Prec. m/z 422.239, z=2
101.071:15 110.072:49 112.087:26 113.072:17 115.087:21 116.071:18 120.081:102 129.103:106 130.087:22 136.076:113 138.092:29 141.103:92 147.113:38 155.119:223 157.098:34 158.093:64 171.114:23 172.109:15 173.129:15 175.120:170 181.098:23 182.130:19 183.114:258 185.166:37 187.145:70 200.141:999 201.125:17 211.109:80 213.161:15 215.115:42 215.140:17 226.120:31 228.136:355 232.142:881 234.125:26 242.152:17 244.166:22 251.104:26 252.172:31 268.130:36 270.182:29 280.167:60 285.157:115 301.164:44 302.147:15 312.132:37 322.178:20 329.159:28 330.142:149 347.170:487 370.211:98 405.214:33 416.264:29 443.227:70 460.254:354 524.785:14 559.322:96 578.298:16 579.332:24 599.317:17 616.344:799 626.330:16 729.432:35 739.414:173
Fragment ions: 175.120 = y1 +R | 232.142 = y2 +G | 347.170 = y3 +N(+0.98) | 460.254 = y4 +I | 559.322 = y5 +V | 280.167 = y5++ | 616.344 = y6 +G | 729.432 = y7 +L | 228.136 = b2 +NL | 285.157 = b3 +G | 158.093 = y1-NH3 | 215.115 = y2-NH3 | 329.159 = y3-H2O | 330.142 = y3-NH3 | 443.227 = y4-NH3 | 599.317 = y6-NH3 | 211.109 = b2-NH3 | 268.130 = b3-NH3 | 200.141 = a2 | 129.103 = int(GV-CO) | 157.098 = int(GV) | 171.114 = int(LG) | 185.166 = int(VI-CO) | 213.161 = int(VI) | 270.182 = int(LGV) | 112.087 = immonium R-NH3
Leading candidate: NLGVIN(+0.98)GR
ID confidence: near certain
Modifications: deamidation on N6; Formula: C35H62N12O12; Calculated mass: 842.4610 Da; Intensity explained: 73%; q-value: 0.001; Precursor neutral mass: 842.463 Da

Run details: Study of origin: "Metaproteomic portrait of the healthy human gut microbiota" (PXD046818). Fecal samples from existing datasets; LC-MS/MS data-dependent label-free acquisition on Orbitrap instruments, no subcellular or offline peptide fractionation; preparation per original studies. Sample details: organism: human gut metagenome; material: feces; clinical group: healthy. Cleavage enzyme: trypsin. Instrument and fragmentation method: orbitrap, HCD.